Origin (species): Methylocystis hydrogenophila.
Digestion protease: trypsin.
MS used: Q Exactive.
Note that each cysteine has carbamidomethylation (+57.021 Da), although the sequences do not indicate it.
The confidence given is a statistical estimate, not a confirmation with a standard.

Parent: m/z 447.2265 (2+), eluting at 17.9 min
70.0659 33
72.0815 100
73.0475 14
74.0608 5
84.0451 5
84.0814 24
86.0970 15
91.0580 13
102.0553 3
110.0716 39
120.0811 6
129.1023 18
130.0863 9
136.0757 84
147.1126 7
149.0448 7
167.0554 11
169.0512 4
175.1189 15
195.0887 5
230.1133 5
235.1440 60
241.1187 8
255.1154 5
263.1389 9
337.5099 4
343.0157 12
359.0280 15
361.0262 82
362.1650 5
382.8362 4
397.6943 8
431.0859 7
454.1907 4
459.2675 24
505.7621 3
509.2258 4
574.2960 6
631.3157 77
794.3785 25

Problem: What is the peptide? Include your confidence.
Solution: VYGDGQVR (prob. 99%)

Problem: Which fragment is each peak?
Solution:
m/z 72.0815: imm. V
m/z 84.0451: imm. Q-NH3
m/z 136.0757: imm. Y
m/z 175.1189: y_1
m/z 235.1440: a_2
m/z 263.1389: b_2
m/z 397.6943: y_7 2+
m/z 459.2675: y_4
m/z 574.2960: y_5
m/z 631.3157: y_6
m/z 794.3785: y_7

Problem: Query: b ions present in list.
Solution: b2.

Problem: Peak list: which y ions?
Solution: y1, y4, y5, y6 and y7.

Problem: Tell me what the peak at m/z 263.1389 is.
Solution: m/z 263.1389: b_2, the first 2 residues (VY), charge 1+.